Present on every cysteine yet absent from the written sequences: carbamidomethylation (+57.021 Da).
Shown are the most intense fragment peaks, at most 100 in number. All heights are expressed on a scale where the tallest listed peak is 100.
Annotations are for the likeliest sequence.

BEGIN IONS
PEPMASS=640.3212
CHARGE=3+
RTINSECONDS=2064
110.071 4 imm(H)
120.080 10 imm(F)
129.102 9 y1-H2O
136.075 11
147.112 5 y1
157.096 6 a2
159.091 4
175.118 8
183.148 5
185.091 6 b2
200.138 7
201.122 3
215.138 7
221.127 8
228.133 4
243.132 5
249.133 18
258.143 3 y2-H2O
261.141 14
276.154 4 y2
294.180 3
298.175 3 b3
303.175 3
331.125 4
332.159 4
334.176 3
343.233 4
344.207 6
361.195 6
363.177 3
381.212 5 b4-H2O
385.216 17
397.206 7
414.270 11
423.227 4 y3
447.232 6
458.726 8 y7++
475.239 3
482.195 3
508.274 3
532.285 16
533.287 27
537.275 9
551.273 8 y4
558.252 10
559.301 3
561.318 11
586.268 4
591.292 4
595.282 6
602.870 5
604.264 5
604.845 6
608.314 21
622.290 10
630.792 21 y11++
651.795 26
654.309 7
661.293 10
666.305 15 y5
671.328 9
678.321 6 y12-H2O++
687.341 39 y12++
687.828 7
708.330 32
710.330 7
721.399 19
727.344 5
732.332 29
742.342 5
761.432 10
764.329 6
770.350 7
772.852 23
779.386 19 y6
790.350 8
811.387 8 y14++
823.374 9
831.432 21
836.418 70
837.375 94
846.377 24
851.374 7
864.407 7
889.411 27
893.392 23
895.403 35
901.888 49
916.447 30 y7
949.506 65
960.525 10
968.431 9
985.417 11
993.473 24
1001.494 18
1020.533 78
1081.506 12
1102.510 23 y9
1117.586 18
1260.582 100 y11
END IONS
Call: SPITFIGTGEHIDQFEK
How sure: very strong
PTMs: none | Chemical formula: C87H131N21O28 | Precursor error: -2.8 ppm | Bonds covered: 12 of 16 | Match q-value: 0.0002 | Protein: Signal recognition particle 54 kDa protein (PPAR00522_LOCUS17479, A0A7S0YKY9) | Observed mass: 1917.942 Da

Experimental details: Origin (species): Polytomella sp. SAG 198.80. Recorded for this sample: strain: SAG 198.80; material: cells; medium: HAP medium with acetate (1 gC/L); time: exponential growth phase. Digestion protease: trypsin. Measurements were performed with Q Exactive HF as the instrument.